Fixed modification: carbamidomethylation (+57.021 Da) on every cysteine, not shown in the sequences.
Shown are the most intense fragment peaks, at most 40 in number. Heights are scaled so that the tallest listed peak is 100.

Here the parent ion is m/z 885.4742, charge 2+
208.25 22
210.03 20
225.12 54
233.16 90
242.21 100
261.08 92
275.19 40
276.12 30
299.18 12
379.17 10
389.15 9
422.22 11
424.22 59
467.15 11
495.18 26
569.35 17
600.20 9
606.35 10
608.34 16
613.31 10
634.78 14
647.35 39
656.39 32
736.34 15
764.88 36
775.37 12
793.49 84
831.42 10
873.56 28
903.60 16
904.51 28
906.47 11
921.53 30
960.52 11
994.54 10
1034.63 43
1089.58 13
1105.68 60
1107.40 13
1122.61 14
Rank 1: IQPYYALQHSFFKK [0.99]
Explained intensity: 56%
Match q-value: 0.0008
From protein: Dual specificity tyrosine-phosphorylation-regulated kinase 1A (DYRK1A, Q13627)
Location: 468-481
Taxon: Homo sapiens
Precursor neutral mass: 1768.934 Da
Peak identities:
b2-NH3: 225.12
b2: 242.21
y2: 275.19
y3: 422.22
y4: 569.35
y10(2+): 634.78
b5-H2O: 647.35
y5: 656.39
b6: 736.34
y12(2+): 764.88
y6-H2O: 775.37
y6: 793.49
b7-H2O: 831.42
y7-H2O: 903.60
y7-NH3: 904.51
y7: 921.53
b8-NH3: 960.52
y8: 1034.63
y9: 1105.68

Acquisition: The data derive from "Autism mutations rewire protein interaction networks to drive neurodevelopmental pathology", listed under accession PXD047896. The origin of the sample is Homo sapiens. Experimental condition: method: Orbitrap Fusion Lumos, label-free. Enzymatic digestion was performed using trypsin. Fragmentation type: HCD. MS2 resolution: low (0.5 m/z tolerance).